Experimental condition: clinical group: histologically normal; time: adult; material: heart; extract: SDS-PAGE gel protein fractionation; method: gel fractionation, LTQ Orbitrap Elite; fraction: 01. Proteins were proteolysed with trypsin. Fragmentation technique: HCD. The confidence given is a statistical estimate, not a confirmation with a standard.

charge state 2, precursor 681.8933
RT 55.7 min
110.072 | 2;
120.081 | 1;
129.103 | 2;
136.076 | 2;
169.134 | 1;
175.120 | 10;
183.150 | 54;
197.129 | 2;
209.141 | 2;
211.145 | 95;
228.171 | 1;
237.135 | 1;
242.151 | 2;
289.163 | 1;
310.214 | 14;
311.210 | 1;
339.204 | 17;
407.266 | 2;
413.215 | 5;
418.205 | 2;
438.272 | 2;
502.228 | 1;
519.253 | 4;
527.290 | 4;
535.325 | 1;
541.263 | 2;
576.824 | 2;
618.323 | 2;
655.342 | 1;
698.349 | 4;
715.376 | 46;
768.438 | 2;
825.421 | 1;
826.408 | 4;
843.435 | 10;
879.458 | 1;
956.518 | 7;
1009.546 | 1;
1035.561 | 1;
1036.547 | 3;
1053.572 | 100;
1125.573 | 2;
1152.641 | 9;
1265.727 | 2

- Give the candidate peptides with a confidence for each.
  {"PLVPLQPVTQ[+0.9840]NR": "highly likely", "PLVPLQPVTQN[+0.9840]R": "less likely"}

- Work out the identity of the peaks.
  175.120 is y1+; 289.163 is y2+; 418.205 is y3+; 519.253 is y4+; 618.323 is y5+; 715.376 is y6+; 843.435 is y7+; 956.518 is y8+; 1053.572 is y9+; 527.290 is y9++; 1152.641 is y10+; 576.824 is y10++; 1265.727 is y11+; 211.145 is b2+; 310.214 is b3+; 407.266 is b4+; 502.228 is y4-NH3+; 698.349 is y6-NH3+; 825.421 is y7-H2O+; 826.408 is y7-NH3+; 413.215 is y7-H2O++; 1035.561 is y9-H2O+; 1036.547 is y9-NH3+; 183.150 is a2+; 169.134 is internal VP-CO; 197.129 is internal VP; 242.151 is internal LQ; 339.204 is internal PLQ; 438.272 is internal VPLQ; 535.325 is internal PLQPV; 541.263 is internal PVTQ[+0.9840]N